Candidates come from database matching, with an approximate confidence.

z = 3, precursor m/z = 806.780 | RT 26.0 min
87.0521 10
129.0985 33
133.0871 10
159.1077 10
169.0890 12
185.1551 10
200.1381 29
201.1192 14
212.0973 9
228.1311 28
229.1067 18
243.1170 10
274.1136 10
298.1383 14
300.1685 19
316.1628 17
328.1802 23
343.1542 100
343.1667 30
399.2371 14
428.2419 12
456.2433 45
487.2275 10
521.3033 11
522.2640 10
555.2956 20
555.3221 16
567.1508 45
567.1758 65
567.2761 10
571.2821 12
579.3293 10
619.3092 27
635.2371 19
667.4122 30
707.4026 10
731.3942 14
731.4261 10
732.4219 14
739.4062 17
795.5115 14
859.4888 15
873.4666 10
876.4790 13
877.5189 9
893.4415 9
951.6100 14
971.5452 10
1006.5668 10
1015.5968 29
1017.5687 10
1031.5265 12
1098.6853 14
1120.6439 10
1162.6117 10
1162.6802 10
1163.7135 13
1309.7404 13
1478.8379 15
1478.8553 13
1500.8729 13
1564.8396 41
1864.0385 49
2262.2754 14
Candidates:
* [Carbamidomethyl]-VADLVLWSPAFFGVKPNM[Oxidation]IIK [0.85]
Mods: carbamidomethylation on the N-terminus and oxidation on M18
Formula: C116H180N26O28S
Calculated monoisotopic mass: 2417.3181 Da
Share of listed intensity explained: 31%
Bonds covered: 11 of 20
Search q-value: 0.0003
Source protein: Urease subunit beta (ureB, P69996)
Location: 431-451
Stretches of unproven order: L6-W7, P9-A10, G13-K15, P16-K21
Fragment matches:
a(2) 200.1381
b(2) 228.1311
b(3) 343.1667
b(4) 456.2433
b(5) 555.3221
y(6) 731.4261
y(13)^2 739.4062
y(7)-CH4SO 795.5115
y(9)-CH4SO 951.6100
y(9) 1015.5968
y(10) 1162.6802
y(11) 1309.7404
y(14)-CH4SO 1500.8729
y(14) 1564.8396
y(16) 1864.0385
y(20) 2262.2754

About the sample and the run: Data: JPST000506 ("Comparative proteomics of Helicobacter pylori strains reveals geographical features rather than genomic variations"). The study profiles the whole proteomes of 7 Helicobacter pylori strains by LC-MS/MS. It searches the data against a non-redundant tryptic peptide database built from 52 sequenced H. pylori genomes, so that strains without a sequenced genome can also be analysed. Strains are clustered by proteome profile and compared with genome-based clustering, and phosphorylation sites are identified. Digestion of the proteins employed trypsin.